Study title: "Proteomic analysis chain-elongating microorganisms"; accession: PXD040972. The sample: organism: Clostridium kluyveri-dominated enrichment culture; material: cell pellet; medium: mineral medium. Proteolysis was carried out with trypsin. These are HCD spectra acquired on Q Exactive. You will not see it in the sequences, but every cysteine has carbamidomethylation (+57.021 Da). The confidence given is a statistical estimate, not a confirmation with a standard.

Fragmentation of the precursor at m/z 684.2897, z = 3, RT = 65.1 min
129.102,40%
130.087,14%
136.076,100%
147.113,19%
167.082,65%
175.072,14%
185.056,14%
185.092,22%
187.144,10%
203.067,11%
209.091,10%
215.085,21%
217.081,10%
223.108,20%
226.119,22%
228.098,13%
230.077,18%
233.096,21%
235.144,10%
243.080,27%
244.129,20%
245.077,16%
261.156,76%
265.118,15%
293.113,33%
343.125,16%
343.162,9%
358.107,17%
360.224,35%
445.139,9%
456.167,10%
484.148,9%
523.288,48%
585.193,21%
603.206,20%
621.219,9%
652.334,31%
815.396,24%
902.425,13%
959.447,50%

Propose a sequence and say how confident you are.
  EMDSGTLNDEGSYEYVNK (very strong, 99%)

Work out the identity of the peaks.
mz,ion
129.102,y1-H2O
130.087,y1-NH3
136.076,imm Y
147.113,y1
175.072,DS-CO internal
185.056,DS-H2O internal
203.067,DS internal
217.081,DE-CO internal
230.077,ND internal
233.096,a2
243.080,b2-H2O
244.129,y2-NH3
245.077,DE internal
261.156,y2
265.118,YE-CO internal
293.113,YE internal
343.162,LND internal
358.107,b3-H2O
360.224,y3
445.139,b4-H2O
523.288,y4
603.206,b6-H2O
621.219,b6
652.334,y5
815.396,y6
902.425,y7
959.447,y8

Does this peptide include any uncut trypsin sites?
No missed sites.

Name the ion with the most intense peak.
It is imm Y at m/z 136.076: the immonium ion of tyrosine.

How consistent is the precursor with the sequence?
We calculate m/z 684.2897, so the error is 0.0 ppm.